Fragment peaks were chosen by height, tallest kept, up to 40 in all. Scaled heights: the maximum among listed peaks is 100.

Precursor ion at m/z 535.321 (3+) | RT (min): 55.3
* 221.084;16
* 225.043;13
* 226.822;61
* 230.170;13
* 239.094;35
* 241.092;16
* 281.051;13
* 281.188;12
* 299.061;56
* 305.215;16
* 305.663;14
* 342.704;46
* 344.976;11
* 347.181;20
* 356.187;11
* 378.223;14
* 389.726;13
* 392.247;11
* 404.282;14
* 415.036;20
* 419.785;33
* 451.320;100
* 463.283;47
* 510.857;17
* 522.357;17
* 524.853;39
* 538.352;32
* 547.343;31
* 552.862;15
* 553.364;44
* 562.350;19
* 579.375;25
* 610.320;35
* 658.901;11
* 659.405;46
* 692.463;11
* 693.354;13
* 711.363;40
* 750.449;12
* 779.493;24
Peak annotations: 305.215 [cleaved tag]; 392.247 [b1]; 451.320 [y1]; 463.283 [b2]; 562.350 [y2-NH3]; 579.375 [y2]; 610.320 [b3]; 692.463 [y3]; 693.354 [b4-H2O]; 711.363 [b4]; 779.493 [y4]
Ranking:
- [TMTpro]-SAM[Oxidation]TISLQK[TMTpro] with an M+1 precursor: strong, 90%
- [TMTpro]-LEHAVPMAK[TMTpro]: very weak, 5%
The fragments do not clearly separate these candidates.
PTMs: a TMTpro tag on the N-terminus, oxidation on M3 and a TMTpro tag on K9
Molecular formula: C57[13C]14H125N13[15N]4O21S
Theoretical neutral mass: 1601.9308 Da
Order not shown by the fragments: none

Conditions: The peptides come from proteins digested with trypsin. Analysis was carried out on Orbitrap Fusion Lumos.